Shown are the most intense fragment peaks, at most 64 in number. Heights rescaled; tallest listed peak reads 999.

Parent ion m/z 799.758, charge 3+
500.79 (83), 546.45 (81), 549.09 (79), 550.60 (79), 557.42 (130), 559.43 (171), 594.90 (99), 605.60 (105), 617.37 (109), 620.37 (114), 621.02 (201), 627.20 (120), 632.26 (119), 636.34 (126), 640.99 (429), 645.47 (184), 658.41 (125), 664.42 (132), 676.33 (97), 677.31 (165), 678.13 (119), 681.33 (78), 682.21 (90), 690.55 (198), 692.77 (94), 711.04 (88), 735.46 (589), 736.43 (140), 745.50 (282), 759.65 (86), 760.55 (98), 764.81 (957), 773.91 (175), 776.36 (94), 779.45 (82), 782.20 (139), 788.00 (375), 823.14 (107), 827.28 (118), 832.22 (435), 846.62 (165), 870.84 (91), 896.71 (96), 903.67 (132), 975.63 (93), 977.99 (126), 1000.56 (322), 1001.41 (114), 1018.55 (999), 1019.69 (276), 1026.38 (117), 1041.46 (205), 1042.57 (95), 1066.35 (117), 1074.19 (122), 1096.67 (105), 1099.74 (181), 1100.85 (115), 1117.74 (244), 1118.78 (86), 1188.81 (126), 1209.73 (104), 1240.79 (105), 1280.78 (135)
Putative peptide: AKADSYVPYTIAVN[Deamidated]GTSTPILSK, probability 99%
Modified residues: deamidation on N14; Formula: C108H173N25O36; Monoisotopic mass: 2396.2475 Da; Protein: 65 kDa membrane protein (NWMN_1872, A6QIG2); Protein's organism: Staphylococcus aureus; Measured neutral mass: 2396.252 Da; Stretches of unproven order: A1-K2, A3-Y6, P8-T10, P19-I20, L21-K23
Matched peaks:
500.79 83 ?
546.45 81 ?
549.09 79 b10^2
550.60 79 y11-H2O^2
557.42 130 y5
559.43 171 y11^2
594.90 99 y12^2
605.60 105 b11^2
617.37 109 ?
620.37 114 ?
621.02 201 ?
627.20 120 ?
632.26 119 ?
636.34 126 b6
640.99 429 b12^2
645.47 184 ?
658.41 125 y6
664.42 132 ?
676.33 97 ?
677.31 165 ?
678.13 119 ?
681.33 78 b13-H2O^2
682.21 90 ?
690.55 198 b13^2
692.77 94 ?
711.04 88 ?
735.46 589 b7
736.43 140 b7+i
745.50 282 y7
759.65 86 ?
760.55 98 ?
764.81 957 ?
773.91 175 ?
776.36 94 b15^2 or y22^3
779.45 82 ?
782.20 139 ?
788.00 375 ?
823.14 107 ?
827.28 118 b16^2
832.22 435 y16^2
846.62 165 y8
870.84 91 ?
896.71 96 ?
903.67 132 y9
975.63 93 ?
977.99 126 ?
1000.56 322 ?
1001.41 114 ?
1018.55 999 y10
1019.69 276 y10+i
1026.38 117 b20^2
1041.46 205 ?
1042.57 95 ?
1066.35 117 ?
1074.19 122 ?
1096.67 105 b10
1099.74 181 y21^2
1100.85 115 ?
1117.74 244 y11
1118.78 86 y11+i
1188.81 126 y12
1209.73 104 b11
1240.79 105 ?
1280.78 135 b12

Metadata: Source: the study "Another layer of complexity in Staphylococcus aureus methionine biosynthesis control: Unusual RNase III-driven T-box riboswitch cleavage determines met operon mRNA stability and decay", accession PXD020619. The sample comes from Staphylococcus aureus subsp. aureus str. Newman. Recorded for this sample: strain: Newman; material: cells; medium: chemically defined medium without methionine; treatment: methionine addition after methionine deprivation; dose: 10 mM methionine; time: 240 min after methionine addition; method: Orbitrap Elite, label-free. Digested with trypsin. MS/MS fragmentation: CID. Fragments were measured at unit resolution, so match them within 0.5 m/z.